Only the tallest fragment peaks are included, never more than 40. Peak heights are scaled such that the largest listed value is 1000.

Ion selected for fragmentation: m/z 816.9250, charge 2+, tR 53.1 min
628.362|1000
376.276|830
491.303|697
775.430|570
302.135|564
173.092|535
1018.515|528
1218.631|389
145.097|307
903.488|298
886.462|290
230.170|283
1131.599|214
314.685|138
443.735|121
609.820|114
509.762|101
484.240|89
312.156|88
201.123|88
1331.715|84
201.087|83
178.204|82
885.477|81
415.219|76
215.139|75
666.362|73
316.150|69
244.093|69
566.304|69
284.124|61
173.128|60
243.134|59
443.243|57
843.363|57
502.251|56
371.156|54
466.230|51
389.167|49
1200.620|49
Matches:
#1 TAELSLDQFHDK[TMT6plex], firm
PTMs: a TMT 6/10/11-plex tag on K12; Elemental formula: C69[13C]4H114N17[15N]O24; Precursor mass error: -0.2 ppm; Explained intensity: 92%; Bond coverage: 10 of 11; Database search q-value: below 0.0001; Precursor neutral mass: 1631.835 Da
Assignments: a2 at 145.097, b2 at 173.092, internal LS-CO at 173.128, internal AE at 201.087, internal LS at 201.123, internal EL-CO at 215.139, intact tag at 230.170, internal EL at 243.134, internal DQ at 244.093, b3-H2O at 284.124, b3 at 302.135, internal SLD at 316.150, y1 at 376.276, b4 at 415.219, b5-H2O at 484.240, y2 at 491.303, b5 at 502.251, y6^2+ at 509.762, y7^2+ at 566.304, y8^2+ at 609.820, y3 at 628.362, y9^2+ at 666.362, y4 at 775.430, y5-H2O at 885.477, y5-NH3 at 886.462, y5 at 903.488, y6 at 1018.515, y7 at 1131.599, y8-H2O at 1200.620, y8 at 1218.631, y9 at 1331.715

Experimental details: Source species: Mus musculus. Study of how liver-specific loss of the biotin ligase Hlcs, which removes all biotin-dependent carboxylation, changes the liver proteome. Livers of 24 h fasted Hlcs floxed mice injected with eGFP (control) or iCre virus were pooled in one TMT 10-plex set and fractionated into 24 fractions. Recorded for this sample: run type: fraction series; material: liver; genotype: Hlcs floxed; time: 24 h fasted; tmt mix: eGFP-injected control and iCre-injected Hlcs liver knockout; fraction: 21. Protein digestion was performed with trypsin. Spectra from Orbitrap Fusion Lumos, fragmentation method HCD.